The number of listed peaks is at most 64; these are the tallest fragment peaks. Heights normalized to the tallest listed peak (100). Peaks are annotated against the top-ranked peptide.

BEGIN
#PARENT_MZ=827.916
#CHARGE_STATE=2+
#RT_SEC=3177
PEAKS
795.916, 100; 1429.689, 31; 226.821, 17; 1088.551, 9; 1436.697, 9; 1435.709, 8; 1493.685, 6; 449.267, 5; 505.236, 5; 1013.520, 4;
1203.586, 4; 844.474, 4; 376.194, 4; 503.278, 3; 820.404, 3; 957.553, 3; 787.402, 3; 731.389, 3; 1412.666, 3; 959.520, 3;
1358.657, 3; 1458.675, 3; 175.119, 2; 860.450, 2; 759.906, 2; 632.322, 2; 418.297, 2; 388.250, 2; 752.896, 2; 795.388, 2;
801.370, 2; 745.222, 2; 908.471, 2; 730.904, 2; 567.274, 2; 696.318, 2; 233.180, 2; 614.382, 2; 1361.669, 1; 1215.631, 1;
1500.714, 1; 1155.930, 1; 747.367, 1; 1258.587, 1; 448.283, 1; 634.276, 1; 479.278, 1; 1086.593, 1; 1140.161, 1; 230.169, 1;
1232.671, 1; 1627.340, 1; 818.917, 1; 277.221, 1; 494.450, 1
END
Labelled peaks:
mz,ion
175.119,y(1)+
376.194,y(3)+
503.278,b(2)-CH4SO+
505.236,y(4)+
567.274,b(2)+
632.322,b(3)-CH4SO+
634.276,y(5)+
696.318,b(3)+
731.389,b(4)-CH4SO+
747.367,y(6)+
795.388,b(4)+
795.916,prec-CH4SO++
818.917,prec-H2O++
844.474,b(5)-CH4SO+
860.450,y(7)+
908.471,b(5)+
957.553,b(6)-CH4SO+
959.520,y(8)+
1086.593,b(7)-CH4SO+
1088.551,y(9)+
1203.586,y(10)+
Top candidate: (+304.21)-M(+15.99)DEVLLEENSR
Confidence: 90%
Modifications: a TMTpro tag on the N-terminus and oxidation on M1
Calculated monoisotopic mass: 1653.8204 Da
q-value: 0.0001
Species: Bdellovibrio bacteriovorus

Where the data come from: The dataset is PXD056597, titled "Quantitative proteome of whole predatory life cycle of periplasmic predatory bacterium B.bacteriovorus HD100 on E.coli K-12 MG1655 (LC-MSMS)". Sample origin: Bdellovibrio bacteriovorus HD100. Conditions of this sample: strain: HD100 and K-12 MG1655; material: cell pellet; genotype: wild type; medium: Ca/HEPES buffer. The digest was prepared with trypsin. Tandem mass spectra were obtained on Orbitrap Fusion Lumos.